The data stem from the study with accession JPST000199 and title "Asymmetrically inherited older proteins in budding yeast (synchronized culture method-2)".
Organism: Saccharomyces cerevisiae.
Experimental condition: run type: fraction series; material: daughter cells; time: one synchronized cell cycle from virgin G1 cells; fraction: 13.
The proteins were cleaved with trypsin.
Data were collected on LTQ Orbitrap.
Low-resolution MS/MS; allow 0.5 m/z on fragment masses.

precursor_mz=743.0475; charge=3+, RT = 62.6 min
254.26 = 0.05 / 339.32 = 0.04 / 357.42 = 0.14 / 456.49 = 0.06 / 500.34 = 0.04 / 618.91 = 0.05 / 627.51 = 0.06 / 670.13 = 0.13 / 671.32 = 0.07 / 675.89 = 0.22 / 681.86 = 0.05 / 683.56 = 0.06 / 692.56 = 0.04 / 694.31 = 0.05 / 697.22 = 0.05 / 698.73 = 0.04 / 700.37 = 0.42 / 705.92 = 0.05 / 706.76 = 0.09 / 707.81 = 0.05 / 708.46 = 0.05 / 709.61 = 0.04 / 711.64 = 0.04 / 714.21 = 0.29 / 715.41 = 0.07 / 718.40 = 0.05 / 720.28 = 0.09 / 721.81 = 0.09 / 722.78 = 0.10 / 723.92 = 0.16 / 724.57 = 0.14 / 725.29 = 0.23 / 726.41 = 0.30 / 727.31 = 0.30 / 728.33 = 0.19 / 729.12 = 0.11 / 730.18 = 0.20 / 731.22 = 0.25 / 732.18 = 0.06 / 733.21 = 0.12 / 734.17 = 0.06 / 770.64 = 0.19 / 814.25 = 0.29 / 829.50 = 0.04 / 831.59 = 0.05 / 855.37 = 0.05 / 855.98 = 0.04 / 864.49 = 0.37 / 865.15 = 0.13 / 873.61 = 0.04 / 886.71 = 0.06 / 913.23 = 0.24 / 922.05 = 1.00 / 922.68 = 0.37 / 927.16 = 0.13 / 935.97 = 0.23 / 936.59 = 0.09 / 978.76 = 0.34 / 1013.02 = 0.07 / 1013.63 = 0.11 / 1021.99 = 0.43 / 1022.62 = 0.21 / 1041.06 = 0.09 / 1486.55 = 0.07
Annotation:
| m/z | ion |
|---|---|
| 618.91 | y(11)++ |
| 683.56 | y(12)++ +E |
| 726.41 | y(13)++ +S |
| 770.64 | y(14)++ +S |
| 814.25 | y(15)++ +S |
| 864.49 | y(16)++ +T |
| 922.05 | y(17)++ +D |
| 978.76 | y(18)++ +I |
| 1021.99 | y(19)++ +S |
| 681.86 | y(19)+++ |
| 714.21 | y(20)+++ +P |
| 500.34 | b(5) |
| 913.23 | y(17)-H2O++ |
| 1013.02 | y(19)-H2O++ |
| 254.26 | b(3)-H2O |
First choice: SPSIDTSSSESNSLHHVVPIK[+6.0201] (near certain)
PTMs: a heavy SILAC label on K21
Cleavages seen: 10 of 20
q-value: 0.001
Residues whose order the peaks leave open: S11-K21